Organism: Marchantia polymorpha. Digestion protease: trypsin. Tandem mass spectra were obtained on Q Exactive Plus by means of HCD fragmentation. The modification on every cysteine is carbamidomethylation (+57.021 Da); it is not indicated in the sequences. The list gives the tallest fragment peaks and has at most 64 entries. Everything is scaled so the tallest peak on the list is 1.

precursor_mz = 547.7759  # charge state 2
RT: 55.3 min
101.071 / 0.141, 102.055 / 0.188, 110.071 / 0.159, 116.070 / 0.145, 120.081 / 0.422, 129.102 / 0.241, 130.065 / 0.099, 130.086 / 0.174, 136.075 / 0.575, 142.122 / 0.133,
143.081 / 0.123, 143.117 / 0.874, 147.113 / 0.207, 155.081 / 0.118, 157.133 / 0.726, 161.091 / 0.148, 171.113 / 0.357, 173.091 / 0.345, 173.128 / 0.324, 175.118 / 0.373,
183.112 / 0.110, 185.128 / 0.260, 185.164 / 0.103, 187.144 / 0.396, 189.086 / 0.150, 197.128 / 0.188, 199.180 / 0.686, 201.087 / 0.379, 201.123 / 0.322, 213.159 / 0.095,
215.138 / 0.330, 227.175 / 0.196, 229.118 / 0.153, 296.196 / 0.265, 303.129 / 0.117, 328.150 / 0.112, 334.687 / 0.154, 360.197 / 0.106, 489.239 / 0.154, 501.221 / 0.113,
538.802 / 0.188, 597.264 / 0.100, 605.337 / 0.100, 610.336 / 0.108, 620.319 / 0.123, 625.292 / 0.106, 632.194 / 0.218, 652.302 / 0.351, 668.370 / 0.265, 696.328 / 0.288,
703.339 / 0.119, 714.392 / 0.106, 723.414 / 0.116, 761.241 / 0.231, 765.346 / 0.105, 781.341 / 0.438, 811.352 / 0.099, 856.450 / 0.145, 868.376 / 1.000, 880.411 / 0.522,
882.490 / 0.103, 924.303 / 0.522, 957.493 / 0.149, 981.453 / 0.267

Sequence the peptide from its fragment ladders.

Converting the precursor at m/z 547.7759 (2+) to neutral mass gives 1093.537 Da.

Stepping through the y ions from the C-terminus, beginning from water plus a proton (19.018):
y1 175.118: +156.100 = R
y 625.292: +450.174 = a stretch of undetermined residues
y 696.328: +71.036 = A
y 811.352: +115.024 = D
y 868.376: +57.024 = G
y 981.453: +113.077 = L/I
Subtracting the last y ion from MH+: 113.09 = L/I

Together the steps give LLGDA[gap 450.174]R, with each open stretch written as its mass. Mass does not tell L from I, so L stands for either.

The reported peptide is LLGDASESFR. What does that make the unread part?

450.174 Da is SESF, whose residues add up to 450.175.
The whole peptide comes to 1093.540 Da, against 1093.537 measured.

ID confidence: 0.99
Annotation: 868.376 [y8] | 199.180 [a2] | 120.081 [immonium F] | 175.118 [y1] | 696.328 [y6] | 981.453 [y9] | 227.175 [b2] | 102.055 [immonium E] | 625.292 [y5] | 811.352 [y7]